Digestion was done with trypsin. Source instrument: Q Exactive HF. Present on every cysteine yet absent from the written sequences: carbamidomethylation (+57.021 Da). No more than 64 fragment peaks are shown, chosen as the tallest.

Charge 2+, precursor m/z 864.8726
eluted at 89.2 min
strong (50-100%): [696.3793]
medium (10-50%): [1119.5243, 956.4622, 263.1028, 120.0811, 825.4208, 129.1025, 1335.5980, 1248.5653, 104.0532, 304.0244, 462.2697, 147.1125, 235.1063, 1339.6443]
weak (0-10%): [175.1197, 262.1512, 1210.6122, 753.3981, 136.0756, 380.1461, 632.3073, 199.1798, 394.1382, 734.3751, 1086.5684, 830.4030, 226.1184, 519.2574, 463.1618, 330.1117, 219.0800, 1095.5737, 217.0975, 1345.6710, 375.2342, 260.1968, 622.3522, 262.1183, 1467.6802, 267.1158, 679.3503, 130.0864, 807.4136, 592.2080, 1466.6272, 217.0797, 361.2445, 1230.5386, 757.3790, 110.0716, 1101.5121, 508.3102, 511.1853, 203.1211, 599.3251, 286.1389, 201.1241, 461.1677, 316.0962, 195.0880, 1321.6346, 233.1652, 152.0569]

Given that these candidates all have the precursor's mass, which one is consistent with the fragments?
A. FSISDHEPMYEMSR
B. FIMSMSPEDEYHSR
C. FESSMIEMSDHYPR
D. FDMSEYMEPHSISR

Which one? D, FDMSEYMEPHSISR. Ion types: b and y; matched: 3 for A, 2 for B, 1 for C and 14 for D.

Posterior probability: 99%
What each peak is: 696.3793: y6, 1119.5243: y9, 956.4622: y8, 263.1028: b2, 120.0811: imm(F), 825.4208: y7, 1335.5980: y11, 1248.5653: y10, 104.0532: imm(M), 462.2697: y4, 235.1063: a2, 175.1197: y1, 262.1512: y2, 136.0756: imm(Y), 380.1461: SEY internal, 394.1382: b3, 463.1618: b4-18, 219.0800: MS internal, 375.2342: y3, 679.3503: y6-17, 807.4136: y7-18, 592.2080: b5-18, 1466.6272: y12, 217.0797: SE internal, 110.0716: imm(H), 1101.5121: y9-18, 511.1853: MSEY internal, 599.3251: y5, 201.1241: SI internal